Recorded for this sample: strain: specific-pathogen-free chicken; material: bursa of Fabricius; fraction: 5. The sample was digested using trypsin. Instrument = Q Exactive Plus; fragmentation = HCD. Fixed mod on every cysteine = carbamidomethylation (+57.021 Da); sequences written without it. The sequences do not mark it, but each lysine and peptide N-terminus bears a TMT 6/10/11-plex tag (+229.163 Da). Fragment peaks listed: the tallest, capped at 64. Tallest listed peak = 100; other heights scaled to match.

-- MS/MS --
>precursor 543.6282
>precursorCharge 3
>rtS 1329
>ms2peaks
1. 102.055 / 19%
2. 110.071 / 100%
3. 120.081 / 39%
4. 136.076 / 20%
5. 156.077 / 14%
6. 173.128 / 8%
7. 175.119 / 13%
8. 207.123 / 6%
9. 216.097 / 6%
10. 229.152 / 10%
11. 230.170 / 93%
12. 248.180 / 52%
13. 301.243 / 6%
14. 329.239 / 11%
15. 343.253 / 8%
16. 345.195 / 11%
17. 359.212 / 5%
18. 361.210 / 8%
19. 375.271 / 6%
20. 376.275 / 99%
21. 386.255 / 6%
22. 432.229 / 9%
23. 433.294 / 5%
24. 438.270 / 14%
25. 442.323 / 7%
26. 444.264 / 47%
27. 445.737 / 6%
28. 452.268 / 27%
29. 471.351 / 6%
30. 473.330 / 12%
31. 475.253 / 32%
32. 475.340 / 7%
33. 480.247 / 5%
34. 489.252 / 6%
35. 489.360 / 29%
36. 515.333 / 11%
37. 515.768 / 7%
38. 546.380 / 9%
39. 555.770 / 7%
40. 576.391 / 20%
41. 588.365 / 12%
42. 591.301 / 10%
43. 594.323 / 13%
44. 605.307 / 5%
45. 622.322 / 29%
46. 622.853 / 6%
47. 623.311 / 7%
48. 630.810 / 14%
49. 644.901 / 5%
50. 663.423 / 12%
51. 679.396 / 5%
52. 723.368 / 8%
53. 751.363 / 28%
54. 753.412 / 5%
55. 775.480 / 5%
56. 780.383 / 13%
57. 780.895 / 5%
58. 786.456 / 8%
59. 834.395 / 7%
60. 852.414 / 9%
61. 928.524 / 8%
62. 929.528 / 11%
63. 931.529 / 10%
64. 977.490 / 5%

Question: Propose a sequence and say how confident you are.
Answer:
1. MNFETNSSLK (0.99)

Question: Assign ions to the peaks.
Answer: {"y1": 376.28, "tag ion": 230.17, "immonium F": 120.08, "b2": 475.25, "b3": 622.32, "y2": 489.36, "b4": 751.36, "y3": 576.39, "immonium E": 102.06, "a3": 594.32, "y4": 663.42, "b5": 852.41, "b1": 361.21, "a4": 723.37, "b5-H2O": 834.40, "y2-H2O": 471.35}

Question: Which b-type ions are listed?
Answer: b1, b2, b3, b4 and b5.

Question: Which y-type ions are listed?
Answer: y1, y2, y3 and y4.

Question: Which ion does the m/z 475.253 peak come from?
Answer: The peak at m/z 475.253 is assigned to b2, which represents the first 2 residues (MN), charge 1+.

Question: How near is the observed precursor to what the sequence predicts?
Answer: The calculated m/z is 543.6288, so the error is -1.1 ppm.